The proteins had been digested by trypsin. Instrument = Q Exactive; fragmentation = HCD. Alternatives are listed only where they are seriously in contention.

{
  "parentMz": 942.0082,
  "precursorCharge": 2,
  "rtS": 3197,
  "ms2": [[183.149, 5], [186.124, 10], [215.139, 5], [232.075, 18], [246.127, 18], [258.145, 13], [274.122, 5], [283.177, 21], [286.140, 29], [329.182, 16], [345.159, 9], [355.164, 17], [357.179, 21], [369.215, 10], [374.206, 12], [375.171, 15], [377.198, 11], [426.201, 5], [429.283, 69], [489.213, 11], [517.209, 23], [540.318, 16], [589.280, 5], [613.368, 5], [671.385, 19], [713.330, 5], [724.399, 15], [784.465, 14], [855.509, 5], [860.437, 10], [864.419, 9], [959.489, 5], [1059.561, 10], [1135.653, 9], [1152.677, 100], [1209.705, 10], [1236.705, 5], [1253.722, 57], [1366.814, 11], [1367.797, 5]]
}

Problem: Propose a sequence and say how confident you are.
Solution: {"N(+0.98)GLAC(+57.02)ITPISALNQPGKK": 0.95}

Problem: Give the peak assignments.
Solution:
ion	m/z
int GK	186.12
int IT	215.14
int AC(+57.02)	232.08
int C(+57.02)I-CO	246.13
a3	258.15
int C(+57.02)I	274.12
int PGK	283.18
b3	286.14
a4	329.18
int LAC(+57.02)	345.16
b4	357.18
int PISA	369.22
int C(+57.02)IT	375.17
y4	429.28
a5	489.21
b5	517.21
y5-NH3	540.32
y6	671.39
b7-H2O	713.33
y7	784.47
y8	855.51
b17-NH3^2	860.44
y11-NH3	1135.65
y11	1152.68
y12-NH3	1236.71
y12	1253.72
y13	1366.81

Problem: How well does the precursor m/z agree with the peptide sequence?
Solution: Computed m/z 942.0064, giving +1.9 ppm error.

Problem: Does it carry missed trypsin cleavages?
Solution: Missed cleavages: 1; C-terminal to K17.